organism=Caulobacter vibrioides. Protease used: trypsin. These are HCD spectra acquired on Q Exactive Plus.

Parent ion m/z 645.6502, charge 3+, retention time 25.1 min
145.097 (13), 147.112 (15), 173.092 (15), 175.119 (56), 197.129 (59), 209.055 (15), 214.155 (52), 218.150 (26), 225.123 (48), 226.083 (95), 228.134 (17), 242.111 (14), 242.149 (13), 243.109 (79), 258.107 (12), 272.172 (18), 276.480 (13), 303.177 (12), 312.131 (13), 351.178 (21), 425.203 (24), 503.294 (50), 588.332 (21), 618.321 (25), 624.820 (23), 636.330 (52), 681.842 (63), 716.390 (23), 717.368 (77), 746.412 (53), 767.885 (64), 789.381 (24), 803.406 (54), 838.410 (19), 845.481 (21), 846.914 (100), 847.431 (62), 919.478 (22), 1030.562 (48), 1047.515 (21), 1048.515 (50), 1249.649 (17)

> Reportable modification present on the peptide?
No, none.

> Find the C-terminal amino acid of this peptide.
Residue: arginine (R).

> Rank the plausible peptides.
NQSATANSMNAVKDSLQR, probability 99%

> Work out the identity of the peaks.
{"145.097": "int(AT-CO)", "173.092": "int(AT)", "175.119": "y1", "226.083": "b2-NH3", "243.109": "b2", "303.177": "y2", "312.131": "b3-H2O", "503.294": "y4", "618.321": "y5", "624.820": "y11++", "681.842": "y12++", "717.368": "y13++", "746.412": "y6", "767.885": "y14++", "803.406": "y15++", "838.410": "y16-NH3++", "845.481": "y7", "846.914": "y16++", "1030.562": "y9"}
Probable co-eluting peptide: QLEAMQEQIAK (2+), giving y1 147.112, y2 218.150, b2 242.149, y5 588.332, y6 716.390, y7 847.431, y9 1047.515